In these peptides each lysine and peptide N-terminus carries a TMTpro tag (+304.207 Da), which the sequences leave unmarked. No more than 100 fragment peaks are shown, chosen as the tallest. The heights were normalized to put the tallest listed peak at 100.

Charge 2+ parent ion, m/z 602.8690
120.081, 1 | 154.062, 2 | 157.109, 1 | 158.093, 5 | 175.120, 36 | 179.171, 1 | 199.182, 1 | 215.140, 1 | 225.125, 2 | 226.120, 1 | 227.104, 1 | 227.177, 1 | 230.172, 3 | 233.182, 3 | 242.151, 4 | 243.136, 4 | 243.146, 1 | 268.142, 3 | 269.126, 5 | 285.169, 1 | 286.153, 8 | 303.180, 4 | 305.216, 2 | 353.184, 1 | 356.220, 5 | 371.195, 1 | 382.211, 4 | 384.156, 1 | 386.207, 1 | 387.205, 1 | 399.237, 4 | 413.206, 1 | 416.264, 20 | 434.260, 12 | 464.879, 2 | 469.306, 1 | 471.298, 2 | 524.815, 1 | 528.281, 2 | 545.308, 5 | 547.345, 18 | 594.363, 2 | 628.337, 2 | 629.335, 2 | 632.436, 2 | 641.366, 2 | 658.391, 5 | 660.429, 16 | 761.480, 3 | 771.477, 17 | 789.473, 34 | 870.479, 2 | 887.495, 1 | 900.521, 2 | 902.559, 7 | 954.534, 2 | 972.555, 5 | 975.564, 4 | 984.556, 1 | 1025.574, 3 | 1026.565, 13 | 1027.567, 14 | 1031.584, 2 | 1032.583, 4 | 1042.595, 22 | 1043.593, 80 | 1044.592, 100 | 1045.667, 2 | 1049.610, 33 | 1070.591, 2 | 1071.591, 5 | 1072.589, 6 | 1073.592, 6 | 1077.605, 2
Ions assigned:
mz,ion
175.120,y1
789.473,b4
416.264,y3
547.345,b2
771.477,y6
660.429,b3
434.260,b1
286.153,y2-NH3
902.559,b5
158.093,y1-NH3
658.391,y5
356.220,LLE internal
545.308,y4
399.237,y3-NH3
303.180,y2
761.480,a4
632.436,a3
528.281,y4-NH3
641.366,y5-NH3
305.216,cleaved tag
157.109,y1-H2O
353.184,ELQ-H2O internal
371.195,ELQ internal
469.306,LLEL internal
285.169,y2-H2O
Peptide candidates:
- ELLELQR: almost certain, 99%
PTMs: only the fixed ones | Chemical formula: C47[13C]7H94N12[15N]2O16 | Precursor error: +7.2 ppm | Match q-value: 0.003 | Species: Mus musculus | Neutral mass: 1203.723 Da | Stretches of unproven order: none

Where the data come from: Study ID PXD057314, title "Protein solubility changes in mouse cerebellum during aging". This sample is of Mus musculus origin. Sample conditions: run type: fraction series; material: cerebellum; fraction: 64. Digestion protease: trypsin. Instrument: Orbitrap Exploris 480; fragmentation: HCD.